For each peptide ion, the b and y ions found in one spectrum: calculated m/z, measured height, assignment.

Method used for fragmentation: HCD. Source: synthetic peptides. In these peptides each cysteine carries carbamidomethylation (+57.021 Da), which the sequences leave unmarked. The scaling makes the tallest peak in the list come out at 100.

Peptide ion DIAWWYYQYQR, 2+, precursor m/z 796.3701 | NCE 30
175.119	12	y1
229.118	56	b2
300.155	54	b3
303.178	8	y2
466.241	17	y3
486.235	19	b4
553.756	2	y7++
594.299	19	y4
646.796	1	y8++
672.314	5	b5
757.363	52	y5
835.377	1	b6
920.426	91	y6
1106.505	100	y7
1292.585	19	y8
1363.622	11	y9

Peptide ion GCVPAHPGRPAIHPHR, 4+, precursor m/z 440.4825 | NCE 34
175.119	20	y1
205.119	3	y3++
218.059	21	b2
312.178	3	y2
409.231	8	y3
425.571	18	y11+++
481.601	15	y13+++
546.290	5	y4
569.323	100	y10++
637.852	13	y11++
673.371	12	y12++
721.897	4	y13++
827.464	6	y7

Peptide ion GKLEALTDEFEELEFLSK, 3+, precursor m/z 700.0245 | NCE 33
147.113	46	y1
186.124	15	b2
234.145	94	y2
299.208	9	b3
347.229	57	y3
357.213	12	b7++
428.250	24	b4
494.297	77	y4
499.287	27	b5
612.372	49	b6
623.340	73	y5
713.419	17	b7
736.424	75	y6
828.446	56	b8
865.467	100	y7
957.489	75	b9
994.509	70	y8
1104.557	22	b10
1141.578	16	y9

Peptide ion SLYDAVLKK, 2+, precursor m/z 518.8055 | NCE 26
147.113	8	y1
201.123	39	b2
275.208	5	y2
364.187	3	b3
388.292	5	y3
418.747	34	y7++
475.289	10	y8++
479.214	3	b4
487.360	4	y4
550.251	3	b5
558.397	13	y5
649.319	3	b6
673.424	28	y6
762.403	2	b7
836.488	100	y7
890.498	1	b8
949.572	1	y8

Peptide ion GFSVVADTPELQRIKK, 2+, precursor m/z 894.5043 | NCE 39
147.113	59	y1
205.097	73	b2
292.129	100	b3
391.198	18	b4
785.536	40	y6
1011.631	100	y8
1112.679	82	y9
1227.706	47	y10
1298.743	60	y11
1397.811	54	y12

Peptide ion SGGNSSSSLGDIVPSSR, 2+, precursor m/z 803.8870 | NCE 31
145.061	3	b2
175.119	3	y1
202.082	5	b3
262.151	2	y2
316.125	8	b4
349.183	3	y3
403.157	7	b5
446.236	100	y4
490.189	2	b6
545.304	20	y5
577.221	1	b7
658.388	18	y6
664.253	1	b8
773.415	8	y7
777.337	2	b9
830.437	48	y8
943.521	17	y9
949.386	4	b11
1030.553	24	y10
1062.470	2	b12
1117.585	28	y11
1161.538	2	b13
1204.617	22	y12
1291.649	12	y13

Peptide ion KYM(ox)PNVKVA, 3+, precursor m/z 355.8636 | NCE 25
189.123	9	y2
208.647	1	y4++
220.104	38	b3++
292.166	20	b2
314.195	20	y6++
317.218	27	y3
325.652	4	b5++
387.713	1	y7++
416.287	32	y4
439.201	100	b3
488.768	8	b8++
530.330	9	y5
536.254	3	b4
627.382	9	y6
650.297	10	b5
749.365	13	b6
877.460	3	b7

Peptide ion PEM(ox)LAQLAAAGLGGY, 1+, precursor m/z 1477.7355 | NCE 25
374.138	7	b3
466.230	1	y5
487.222	9	b4
537.267	2	y6
558.259	14	b5
608.304	2	y7
679.341	3	y8
686.318	29	b6
792.425	7	y9
799.402	50	b7
870.439	66	b8
920.484	14	y10
941.476	73	b9
991.521	4	y11
1012.513	100	b10
1069.535	38	b11
1104.605	2	y12
1182.619	73	b12
1239.640	28	b13
1251.640	3	y13
1296.662	17	b14

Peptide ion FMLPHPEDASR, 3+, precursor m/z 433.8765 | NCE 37
175.119	12	y1
279.116	6	b2
333.188	21	y3
337.659	8	y6++
406.188	13	y7++
448.215	12	y4
454.715	3	y8++
577.258	8	y5
674.310	100	y6
811.369	9	y7
908.422	10	y8

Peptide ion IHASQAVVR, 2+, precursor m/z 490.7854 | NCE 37
175.119	14	y1
251.150	38	b2
274.187	2	y2
322.187	7	b3
373.256	2	y3
409.219	1	b4
434.243	32	y8++
444.293	5	y4
572.352	6	y5
608.315	1	b6
659.383	43	y6
707.383	1	b7
730.421	100	y7
867.480	4	y8

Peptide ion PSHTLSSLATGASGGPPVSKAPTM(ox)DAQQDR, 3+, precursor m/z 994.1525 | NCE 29
175.119	25	y1
322.151	25	b3
423.199	41	b4
536.283	35	b5
574.754	10	y10++
617.300	50	y5
623.315	22	b6
682.317	9	y12++
711.355	12	b16++
732.327	14	y6
759.881	8	b17++
780.378	12	y14++
823.431	26	b8
828.904	45	y15++
857.415	12	y16++
879.362	8	y7
885.926	26	y17++
894.468	34	b9
916.979	10	b20++
929.442	21	y18++
952.497	49	b21++
964.960	12	y19++
993.471	39	y20++
1043.995	41	y21++
1077.463	100	y9
1079.513	47	y22++
1123.574	16	b12
1136.055	25	y23++
1148.500	47	y10
1179.571	36	y24++
1210.606	10	b13
1223.087	91	y25++
1276.595	12	y11
1279.629	32	y26++
1324.649	12	b15
1330.153	48	y27++
1363.627	22	y12